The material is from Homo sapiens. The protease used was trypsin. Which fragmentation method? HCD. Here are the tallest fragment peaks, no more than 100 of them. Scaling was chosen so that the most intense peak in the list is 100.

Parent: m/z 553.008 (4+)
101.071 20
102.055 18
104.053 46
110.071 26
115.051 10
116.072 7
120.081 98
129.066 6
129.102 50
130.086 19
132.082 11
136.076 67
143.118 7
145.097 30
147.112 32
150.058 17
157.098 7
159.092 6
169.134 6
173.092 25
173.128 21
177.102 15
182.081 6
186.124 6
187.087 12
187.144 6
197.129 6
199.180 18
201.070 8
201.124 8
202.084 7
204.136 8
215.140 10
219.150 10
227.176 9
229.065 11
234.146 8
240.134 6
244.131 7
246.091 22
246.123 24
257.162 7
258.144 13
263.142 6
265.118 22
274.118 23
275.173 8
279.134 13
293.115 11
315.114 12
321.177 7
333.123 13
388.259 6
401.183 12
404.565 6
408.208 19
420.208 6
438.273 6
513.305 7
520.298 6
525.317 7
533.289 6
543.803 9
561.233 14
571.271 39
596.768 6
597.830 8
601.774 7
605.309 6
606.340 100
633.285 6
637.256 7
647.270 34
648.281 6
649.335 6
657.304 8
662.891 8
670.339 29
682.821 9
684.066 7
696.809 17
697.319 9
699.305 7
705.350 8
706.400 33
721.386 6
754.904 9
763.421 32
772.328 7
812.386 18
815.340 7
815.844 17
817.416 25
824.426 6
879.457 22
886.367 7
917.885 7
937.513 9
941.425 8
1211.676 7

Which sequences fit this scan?
TAAEFHPHQC(cam)NVFVYSSSK (confident, 99%)

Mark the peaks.
101.071 immonium Q; 102.055 immonium E; 110.071 immonium H; 120.081 immonium F; 129.102 y1-H2O+; 130.086 y1-NH3+; 136.076 immonium Y; 145.097 a2+; 147.112 y1+; 173.092 b2+; 234.146 y2+; 244.131 b3+; 321.177 y3+; 408.208 y4+; 571.271 y5+; 637.256 int(PHQC(cam)N); 647.270 b11++; 657.304 b6+; 670.339 y6+; 696.809 b12++; 817.416 y7+

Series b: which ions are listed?
b2, b3, b6, b11 and b12.

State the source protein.
Serine/threonine-protein phosphatase 2A 55 kDa regulatory subunit B delta isoform (PPP2R2D, Q66LE6), residues 236 to 254.